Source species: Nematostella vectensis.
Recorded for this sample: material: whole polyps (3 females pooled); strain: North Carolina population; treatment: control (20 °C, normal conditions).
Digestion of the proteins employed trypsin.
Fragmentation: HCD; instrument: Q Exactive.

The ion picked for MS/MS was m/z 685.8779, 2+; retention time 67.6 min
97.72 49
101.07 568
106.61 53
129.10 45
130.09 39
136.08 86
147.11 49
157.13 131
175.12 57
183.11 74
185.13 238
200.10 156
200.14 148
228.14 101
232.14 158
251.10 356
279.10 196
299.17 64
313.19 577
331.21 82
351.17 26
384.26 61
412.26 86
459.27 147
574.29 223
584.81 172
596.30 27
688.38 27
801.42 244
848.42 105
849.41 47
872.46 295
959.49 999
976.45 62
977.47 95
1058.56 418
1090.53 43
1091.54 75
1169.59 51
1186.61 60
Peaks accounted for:
101.07,Q immonium
157.13,a2
175.12,y1
185.13,b2
200.10,internal AQ
200.14,internal QV-CO
228.14,internal QV
232.14,y2
299.17,internal AQV
313.19,b3
331.21,y3
384.26,a4
412.26,b4
459.27,y4
574.29,y5
584.81,y11-H2O²⁺
801.42,y7
872.46,y8
959.49,y9
1058.56,y10
1169.59,y11-NH3
1186.61,y11
Putative peptide: LAQVSANIDQVGR
Confidence: confident, 99%
Chemical formula: C57H99N19O20
Calculated mass: 1369.7314 Da
Matched intensity: 78%
Cleavages seen: 10 of 12
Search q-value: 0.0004
From protein: Uncharacterized protein (NEMVEDRAFT_v1g105798, A7S5Z1)
Residues: 30-42
Organism: Nematostella vectensis
Residues whose order the peaks leave open: L1-A2, N7-I8